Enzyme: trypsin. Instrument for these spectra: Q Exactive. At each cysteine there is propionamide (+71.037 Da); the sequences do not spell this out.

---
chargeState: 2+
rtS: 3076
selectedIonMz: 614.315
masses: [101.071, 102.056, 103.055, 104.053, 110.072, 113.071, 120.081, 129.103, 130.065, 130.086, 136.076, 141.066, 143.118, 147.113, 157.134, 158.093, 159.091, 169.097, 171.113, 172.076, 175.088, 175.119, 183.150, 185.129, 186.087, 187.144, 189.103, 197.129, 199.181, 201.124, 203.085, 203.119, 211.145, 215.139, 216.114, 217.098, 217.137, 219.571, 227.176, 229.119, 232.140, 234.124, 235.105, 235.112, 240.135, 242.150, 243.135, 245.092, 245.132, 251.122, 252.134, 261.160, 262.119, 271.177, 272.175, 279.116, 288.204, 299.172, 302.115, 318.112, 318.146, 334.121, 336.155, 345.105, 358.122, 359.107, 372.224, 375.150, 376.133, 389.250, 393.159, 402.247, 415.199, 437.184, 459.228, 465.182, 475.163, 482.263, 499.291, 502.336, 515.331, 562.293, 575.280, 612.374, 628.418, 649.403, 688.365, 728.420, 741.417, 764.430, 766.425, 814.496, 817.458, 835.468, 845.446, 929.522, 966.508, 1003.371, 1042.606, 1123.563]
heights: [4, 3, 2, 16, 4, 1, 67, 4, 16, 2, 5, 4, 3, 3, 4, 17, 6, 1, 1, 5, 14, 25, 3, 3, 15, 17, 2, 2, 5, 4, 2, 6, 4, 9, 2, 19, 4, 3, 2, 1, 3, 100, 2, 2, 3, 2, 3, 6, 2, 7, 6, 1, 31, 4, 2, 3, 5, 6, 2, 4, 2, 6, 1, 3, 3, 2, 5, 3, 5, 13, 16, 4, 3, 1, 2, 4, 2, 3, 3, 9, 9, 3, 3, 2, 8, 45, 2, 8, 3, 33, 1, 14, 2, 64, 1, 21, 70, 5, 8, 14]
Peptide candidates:
  NFMADFITIR (0.99)
Modified residues: none; Calculated monoisotopic mass: 1226.6118 Da; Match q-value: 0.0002; Observed mass: 1226.615 Da; Order not shown by the fragments: N1-F2
Explained peaks:
  104.053 immonium M
  120.081 immonium F
  158.093 y1-NH3
  175.119 y1
  187.144 IT-CO internal
  197.129 IT-H2O internal
  203.085 MA internal
  215.139 IT internal
  234.124 a2
  245.092 b2-NH3
  251.122 FM-CO internal
  261.160 FI internal
  262.119 b2
  271.177 y2-NH3
  279.116 FM internal
  288.204 y2
  318.112 MAD internal
  372.224 y3-NH3
  375.150 b3-H2O
  376.133 b3-NH3
  389.250 y3
  393.159 b3
  465.182 FMAD internal
  502.336 y4
  649.403 y5
  764.430 y6
  817.458 y7-H2O
  835.468 y7
  966.508 y8
Probably mixed in: KGDVVIEFNLPLLEEK, 3+, precursor 615.01. Ions: y1 147.113, b5 499.291, b6 612.374, y6 728.420, b7 741.417